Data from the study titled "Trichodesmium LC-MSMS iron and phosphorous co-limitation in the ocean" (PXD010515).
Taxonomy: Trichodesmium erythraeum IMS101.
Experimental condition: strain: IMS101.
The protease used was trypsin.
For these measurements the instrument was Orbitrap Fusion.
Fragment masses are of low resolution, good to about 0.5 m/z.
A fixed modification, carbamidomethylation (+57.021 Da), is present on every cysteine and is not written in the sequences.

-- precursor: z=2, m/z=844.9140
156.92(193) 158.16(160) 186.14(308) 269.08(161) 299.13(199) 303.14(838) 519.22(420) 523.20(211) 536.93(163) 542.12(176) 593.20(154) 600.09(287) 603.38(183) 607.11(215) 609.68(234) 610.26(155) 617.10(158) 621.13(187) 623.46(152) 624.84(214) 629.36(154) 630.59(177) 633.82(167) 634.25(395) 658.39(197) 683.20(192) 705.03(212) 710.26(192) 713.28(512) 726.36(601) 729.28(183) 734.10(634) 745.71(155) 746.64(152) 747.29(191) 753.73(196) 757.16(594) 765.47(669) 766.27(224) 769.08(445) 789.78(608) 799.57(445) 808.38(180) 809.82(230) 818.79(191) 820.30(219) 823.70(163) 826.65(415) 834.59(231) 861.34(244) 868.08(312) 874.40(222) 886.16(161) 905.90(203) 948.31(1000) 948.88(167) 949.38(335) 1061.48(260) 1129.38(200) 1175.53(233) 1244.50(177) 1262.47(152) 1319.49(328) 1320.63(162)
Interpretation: AINAGSNLSNLDTDQR
Conf.: firm, 99%
Mods: none
Chemical formula: C67H113N23O28
Monoisotopic mass: 1687.8125 Da
Intensity explained: 27%
Bonds covered: 11 of 15
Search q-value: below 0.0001
Order taken from the database: A1-N3, T13-D14, Q15-R16
Ion assignments:
156.92(193) [unassigned] 158.16(160) [unassigned] 186.14(308) [unassigned] 269.08(161) [unassigned] 299.13(199) [b3+] 303.14(838) [y2+] 519.22(420) [y4+] 523.20(211) [unassigned] 536.93(163) [unassigned] 542.12(176) [unassigned] 593.20(154) [unassigned] 600.09(287) [unassigned] 603.38(183) [unassigned] 607.11(215) [unassigned] 609.68(234) [unassigned] 610.26(155) [b7-H2O+] 617.10(158) [unassigned] 621.13(187) [unassigned] 623.46(152) [unassigned] 624.84(214) [unassigned] 629.36(154) [unassigned] 630.59(177) [unassigned] 633.82(167) [unassigned] 634.25(395) [y5+] 658.39(197) [unassigned] 683.20(192) [unassigned] 705.03(212) [unassigned] 710.26(192) [unassigned] 713.28(512) [unassigned] 726.36(601) [unassigned] 729.28(183) [y6-H2O+] 734.10(634) [unassigned] 745.71(155) [unassigned] 746.64(152) [unassigned] 747.29(191) [y6+] 753.73(196) [unassigned] 757.16(594) [unassigned] 765.47(669) [unassigned] 766.27(224) [unassigned] 769.08(445) [unassigned] 789.78(608) [unassigned] 799.57(445) [unassigned] 808.38(180) [unassigned] 809.82(230) [unassigned] 818.79(191) [unassigned] 820.30(219) [unassigned] 823.70(163) [unassigned] 826.65(415) [unassigned] 834.59(231) [unassigned] 861.34(244) [y7+] 868.08(312) [unassigned] 874.40(222) [unassigned] 886.16(161) [unassigned] 905.90(203) [unassigned] 948.31(1000) [y8+] 948.88(167) [unassigned] 949.38(335) [unassigned] 1061.48(260) [y9+] 1129.38(200) [unassigned] 1175.53(233) [y10+] 1244.50(177) [unassigned] 1262.47(152) [y11+] 1319.49(328) [y12+] 1320.63(162) [y12+ M+1]